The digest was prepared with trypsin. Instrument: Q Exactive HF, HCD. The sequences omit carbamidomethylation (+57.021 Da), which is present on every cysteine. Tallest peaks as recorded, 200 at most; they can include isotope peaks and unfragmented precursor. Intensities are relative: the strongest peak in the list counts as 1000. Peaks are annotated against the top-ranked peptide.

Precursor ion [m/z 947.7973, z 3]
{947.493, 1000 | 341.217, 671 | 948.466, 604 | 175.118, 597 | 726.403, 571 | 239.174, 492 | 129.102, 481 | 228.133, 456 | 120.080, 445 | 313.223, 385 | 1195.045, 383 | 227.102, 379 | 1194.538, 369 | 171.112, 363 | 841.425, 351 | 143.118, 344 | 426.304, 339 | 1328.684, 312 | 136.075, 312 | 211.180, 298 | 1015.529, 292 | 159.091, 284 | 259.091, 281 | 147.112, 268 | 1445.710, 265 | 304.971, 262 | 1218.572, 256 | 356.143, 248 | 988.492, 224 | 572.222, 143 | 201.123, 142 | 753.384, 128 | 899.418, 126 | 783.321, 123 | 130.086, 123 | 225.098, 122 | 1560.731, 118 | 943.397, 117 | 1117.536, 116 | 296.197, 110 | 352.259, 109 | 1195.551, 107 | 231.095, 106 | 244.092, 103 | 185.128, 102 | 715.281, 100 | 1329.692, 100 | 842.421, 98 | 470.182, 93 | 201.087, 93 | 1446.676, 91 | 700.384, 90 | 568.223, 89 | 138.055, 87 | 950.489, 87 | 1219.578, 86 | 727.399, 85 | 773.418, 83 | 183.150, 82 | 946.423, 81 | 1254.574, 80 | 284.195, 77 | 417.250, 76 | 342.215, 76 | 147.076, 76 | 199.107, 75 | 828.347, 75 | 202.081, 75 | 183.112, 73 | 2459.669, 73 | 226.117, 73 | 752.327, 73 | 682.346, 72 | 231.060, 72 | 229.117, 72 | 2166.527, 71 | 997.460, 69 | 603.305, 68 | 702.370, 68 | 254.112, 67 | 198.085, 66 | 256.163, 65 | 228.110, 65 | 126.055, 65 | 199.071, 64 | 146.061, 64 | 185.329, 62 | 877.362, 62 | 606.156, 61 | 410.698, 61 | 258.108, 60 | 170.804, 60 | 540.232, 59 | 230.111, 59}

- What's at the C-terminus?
  R = arginine.

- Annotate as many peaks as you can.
  y1 175.118, y3 417.250, y6 726.403, y7 841.425, y8 988.492, y9 1117.536, y10 1218.572, y12 1445.710, y13 1560.731, y20++ 1194.538, b2 171.112, b3 284.195, b4 341.217, a2 143.118, a4 313.223, internal-PEE 356.143, immonium F 120.080, y7 isotope 842.421, y20++ isotope 1195.045, y20++ 2nd isotope 1195.551, y10 isotope 1219.578

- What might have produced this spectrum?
  GLLGLPEEETELDNLTEFN(deam)TAHNKR
Match confidence: secure

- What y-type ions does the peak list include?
  y1, y3, y6, y7, y8, y9, y10, y12, y13 and y20.